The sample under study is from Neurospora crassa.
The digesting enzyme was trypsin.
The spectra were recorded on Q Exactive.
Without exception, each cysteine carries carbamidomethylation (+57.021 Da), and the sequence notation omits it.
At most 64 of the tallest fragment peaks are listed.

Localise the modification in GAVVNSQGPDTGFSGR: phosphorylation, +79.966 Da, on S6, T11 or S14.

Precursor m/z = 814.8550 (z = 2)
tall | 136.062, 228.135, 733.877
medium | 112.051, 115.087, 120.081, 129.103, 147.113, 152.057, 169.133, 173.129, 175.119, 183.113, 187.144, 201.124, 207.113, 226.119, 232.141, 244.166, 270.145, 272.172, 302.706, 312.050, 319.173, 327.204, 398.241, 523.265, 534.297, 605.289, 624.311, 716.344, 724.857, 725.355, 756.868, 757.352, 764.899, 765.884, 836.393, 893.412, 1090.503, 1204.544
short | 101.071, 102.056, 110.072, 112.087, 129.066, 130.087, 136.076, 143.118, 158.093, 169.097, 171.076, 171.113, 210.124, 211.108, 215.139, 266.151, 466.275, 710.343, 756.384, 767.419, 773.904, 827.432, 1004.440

With the modification at S6, the peptide reads GAVVNS(ph)QGPDTGFSGR. What is seen for y6 at 624.311, y8 at 836.393 and y9 at 893.412 fits S6 and does not fit T11. With the modification on S6 there is a fit to y6 at 624.311, y8 at 836.393 and y9 at 893.412; with it on S14 there is not.

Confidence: 99%
Fragment annotation: 101.071 a2, 112.087 imm. R-NH3, 120.081 imm. F, 129.066 b2, 158.093 y1-NH3, 175.119 y1, 210.124 b3-H2O, 228.135 b3, 232.141 y2, 319.173 y3, 327.204 b4, 523.265 y5, 624.311 y6, 836.393 y8, 893.412 y9, 1004.440 y10-NH3, 1090.503 y11-H3PO4, 1204.544 y12-H3PO4